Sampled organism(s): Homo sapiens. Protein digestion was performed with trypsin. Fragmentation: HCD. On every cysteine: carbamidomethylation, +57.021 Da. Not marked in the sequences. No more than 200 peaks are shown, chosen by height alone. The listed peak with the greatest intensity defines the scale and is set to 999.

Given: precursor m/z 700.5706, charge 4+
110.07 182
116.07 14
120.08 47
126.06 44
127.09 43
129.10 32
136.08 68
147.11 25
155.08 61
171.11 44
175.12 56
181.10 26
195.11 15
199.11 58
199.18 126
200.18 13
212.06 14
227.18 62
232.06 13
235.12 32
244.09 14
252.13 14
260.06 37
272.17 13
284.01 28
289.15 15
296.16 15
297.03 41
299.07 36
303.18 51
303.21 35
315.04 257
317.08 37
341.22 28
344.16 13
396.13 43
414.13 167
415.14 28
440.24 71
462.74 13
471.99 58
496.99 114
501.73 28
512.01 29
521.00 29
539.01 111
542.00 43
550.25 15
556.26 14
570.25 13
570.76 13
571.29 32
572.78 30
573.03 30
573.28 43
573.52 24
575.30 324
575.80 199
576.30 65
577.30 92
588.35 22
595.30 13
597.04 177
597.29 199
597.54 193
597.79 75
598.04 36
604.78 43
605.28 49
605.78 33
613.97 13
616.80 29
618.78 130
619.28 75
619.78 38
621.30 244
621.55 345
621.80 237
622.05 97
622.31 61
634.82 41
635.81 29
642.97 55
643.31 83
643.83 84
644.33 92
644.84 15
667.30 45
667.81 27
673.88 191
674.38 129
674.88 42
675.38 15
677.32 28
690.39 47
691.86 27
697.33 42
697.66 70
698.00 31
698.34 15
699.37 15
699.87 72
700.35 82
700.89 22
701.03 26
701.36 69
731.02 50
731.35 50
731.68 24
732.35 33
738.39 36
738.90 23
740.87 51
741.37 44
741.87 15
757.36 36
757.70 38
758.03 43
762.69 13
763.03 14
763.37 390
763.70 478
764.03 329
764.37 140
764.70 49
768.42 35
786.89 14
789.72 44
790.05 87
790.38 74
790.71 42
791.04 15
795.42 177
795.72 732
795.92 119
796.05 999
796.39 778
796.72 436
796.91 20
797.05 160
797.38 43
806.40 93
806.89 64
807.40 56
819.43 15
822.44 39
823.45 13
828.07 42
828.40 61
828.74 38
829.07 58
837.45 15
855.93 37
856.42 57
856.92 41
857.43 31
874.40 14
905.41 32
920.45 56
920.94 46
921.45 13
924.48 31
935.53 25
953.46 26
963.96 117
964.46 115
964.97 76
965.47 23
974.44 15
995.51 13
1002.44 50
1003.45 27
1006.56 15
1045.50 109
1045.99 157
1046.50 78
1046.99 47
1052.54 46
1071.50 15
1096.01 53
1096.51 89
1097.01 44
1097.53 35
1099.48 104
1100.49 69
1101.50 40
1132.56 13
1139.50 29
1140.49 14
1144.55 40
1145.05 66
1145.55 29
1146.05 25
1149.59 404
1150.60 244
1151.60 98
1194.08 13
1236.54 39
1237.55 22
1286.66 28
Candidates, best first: {"MEGPPPTYSEVMGHHPGASFLHHQR": 0.90}
Modified residues: none
Molecular formula: C123H179N37O35S2
Theoretical neutral mass: 2798.2806 Da
Intensity explained: 63%
Protein match: Low-density lipoprotein receptor class A domain-containing protein 4 (LDLRAD4, O15165)
Taxon: Homo sapiens
Measured neutral mass: 2798.253 Da
Order not fixed by the main ion series: M1-G3, G13-H14
Peak identities: 796.05 -> y21+++ isotope; 796.39 -> y21+++ 2nd isotope; 795.72 -> y21+++; 763.70 -> y20+++ isotope; 796.72 -> y21+++ 3rd isotope; 1149.59 -> y10; 763.37 -> y20+++; 621.55 -> y22++++ isotope; 764.03 -> y20+++ 2nd isotope; 575.30 -> y10++; 1150.60 -> y10 isotope; 621.30 -> y22++++; 621.80 -> y22++++ 2nd isotope; 575.80 -> y10++ isotope; 110.07 -> immonium H; 1045.99 -> y18++ isotope; 764.37 -> y20+++ 3rd isotope; 963.96 -> y17++; 964.46 -> y17++ isotope; 1045.50 -> y18++; 1151.60 -> y10 2nd isotope; 622.05 -> y22++++ 3rd isotope; 806.40 -> y14++; 577.30 -> y4; 644.33 -> y11++ isotope; 1096.51 -> y19++ isotope; 643.83 -> y11++; 643.31 -> int PPPTYS; 1046.50 -> y18++ 2nd isotope; 964.97 -> y17++ 2nd isotope; 440.24 -> y3; 697.66 -> y18+++ isotope; 136.08 -> immonium Y; 1145.05 -> y20++ isotope; 576.30 -> y10++ 2nd isotope; 155.08 -> int GP; 828.40 -> y22+++ isotope; 199.11 -> int PT; 829.07 -> y22+++ 3rd isotope; 856.42 -> y15++ isotope; 175.12 -> y1; 920.45 -> y16++; 642.97 -> y17+++; 1096.01 -> y19++; 740.87 -> y13++; 303.18 -> y2; 731.35 -> y19+++ isotope; 731.02 -> y19+++; 690.39 -> y5; 120.08 -> immonium F; 1052.54 -> y9; 1097.01 -> y19++ 2nd isotope; 171.11 -> int PT-CO; 741.37 -> y13++ isotope; 127.09 -> int GP-CO; 697.33 -> y18+++; 828.07 -> y22+++; 856.92 -> y15++ 2nd isotope; 634.82 -> y11-H2O++; 1144.55 -> y20++; 828.74 -> y22+++ 2nd isotope; 855.93 -> y15++; 235.12 -> int HP; 924.48 -> y7; 698.00 -> y18+++ 2nd isotope; 857.43 -> y15++ 3rd isotope; 1145.55 -> y20++ 2nd isotope; 1286.66 -> y11; 677.32 -> int PTYSEV; 181.10 -> int PT-H2O; 1146.05 -> y20++ 3rd isotope; 731.68 -> y19+++ 2nd isotope; 195.11 -> int PP; 296.16 -> int PPT; 644.84 -> y11++ 2nd isotope; 741.87 -> y13++ 2nd isotope; 289.15 -> y4++; 837.45 -> y6; 698.34 -> y18+++ 3rd isotope; 252.13 -> int GPP; 613.97 -> y16+++; 1132.56 -> y10-NH3; 995.51 -> y8; 462.74 -> y7++